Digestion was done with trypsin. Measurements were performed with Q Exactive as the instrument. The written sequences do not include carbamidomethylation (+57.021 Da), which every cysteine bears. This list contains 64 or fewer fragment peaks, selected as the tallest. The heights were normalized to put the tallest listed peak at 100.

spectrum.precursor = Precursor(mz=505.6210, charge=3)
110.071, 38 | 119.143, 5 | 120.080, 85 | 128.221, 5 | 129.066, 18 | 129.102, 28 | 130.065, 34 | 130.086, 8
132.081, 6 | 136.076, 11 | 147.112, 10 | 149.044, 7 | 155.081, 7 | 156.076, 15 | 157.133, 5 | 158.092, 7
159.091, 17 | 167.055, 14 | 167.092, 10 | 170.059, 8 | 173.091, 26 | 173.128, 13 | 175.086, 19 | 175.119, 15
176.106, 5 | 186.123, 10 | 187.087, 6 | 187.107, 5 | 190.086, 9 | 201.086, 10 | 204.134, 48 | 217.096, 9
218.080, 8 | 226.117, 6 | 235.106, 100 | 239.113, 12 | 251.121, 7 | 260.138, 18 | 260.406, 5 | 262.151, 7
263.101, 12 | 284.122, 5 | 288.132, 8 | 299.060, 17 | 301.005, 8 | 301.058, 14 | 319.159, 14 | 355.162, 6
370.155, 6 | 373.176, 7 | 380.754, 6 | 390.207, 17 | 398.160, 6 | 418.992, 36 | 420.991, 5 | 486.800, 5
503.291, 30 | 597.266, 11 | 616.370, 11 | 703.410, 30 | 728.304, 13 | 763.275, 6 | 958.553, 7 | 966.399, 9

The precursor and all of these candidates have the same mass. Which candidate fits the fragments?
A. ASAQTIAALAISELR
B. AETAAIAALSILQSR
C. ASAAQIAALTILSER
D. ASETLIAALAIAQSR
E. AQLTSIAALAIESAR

(B)
Tally of matched b and y ions: 1 for A, 9 for B, 1 for C, 3 for D and 1 for E.

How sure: 0.99
Explained peaks: y(6)+ at 703.41 | y(4)+ at 503.29 | a(2)+ at 173.09 | y(3)+ at 390.21 | y(1)+ at 175.12 | y(5)+ at 616.37 | b(2)+ at 201.09 | b(4)+ at 373.18 | y(9)+ at 958.55 | y(2)+ at 262.15 | y(1)-NH3+ at 158.09 | b(4)-H2O+ at 355.16 | b(3)-H2O+ at 284.12